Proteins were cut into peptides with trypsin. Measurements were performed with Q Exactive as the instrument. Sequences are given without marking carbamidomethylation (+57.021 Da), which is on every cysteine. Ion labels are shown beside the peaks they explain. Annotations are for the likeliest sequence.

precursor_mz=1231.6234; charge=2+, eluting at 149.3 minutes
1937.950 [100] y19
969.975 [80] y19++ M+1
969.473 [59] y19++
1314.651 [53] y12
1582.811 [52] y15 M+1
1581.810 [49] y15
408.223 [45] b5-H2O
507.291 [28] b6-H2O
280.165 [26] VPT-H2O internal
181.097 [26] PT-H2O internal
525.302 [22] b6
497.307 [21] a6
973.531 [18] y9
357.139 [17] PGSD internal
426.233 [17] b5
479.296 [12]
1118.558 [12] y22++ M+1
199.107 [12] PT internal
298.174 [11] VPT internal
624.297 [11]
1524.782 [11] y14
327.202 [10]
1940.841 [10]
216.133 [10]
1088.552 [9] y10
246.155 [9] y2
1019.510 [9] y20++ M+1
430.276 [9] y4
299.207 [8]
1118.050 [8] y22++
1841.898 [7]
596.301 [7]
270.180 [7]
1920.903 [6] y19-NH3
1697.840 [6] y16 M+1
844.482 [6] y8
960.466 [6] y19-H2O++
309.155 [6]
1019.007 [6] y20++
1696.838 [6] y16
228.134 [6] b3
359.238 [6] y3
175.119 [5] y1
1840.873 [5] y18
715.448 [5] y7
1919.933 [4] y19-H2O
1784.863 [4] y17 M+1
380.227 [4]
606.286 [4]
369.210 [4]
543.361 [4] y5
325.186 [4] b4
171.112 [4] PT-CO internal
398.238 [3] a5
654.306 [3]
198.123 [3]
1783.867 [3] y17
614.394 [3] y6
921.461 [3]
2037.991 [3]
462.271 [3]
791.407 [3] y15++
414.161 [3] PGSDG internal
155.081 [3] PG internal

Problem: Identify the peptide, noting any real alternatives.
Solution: {"AGVPTVPGSDGPLPEDEETALAIAR": 0.99}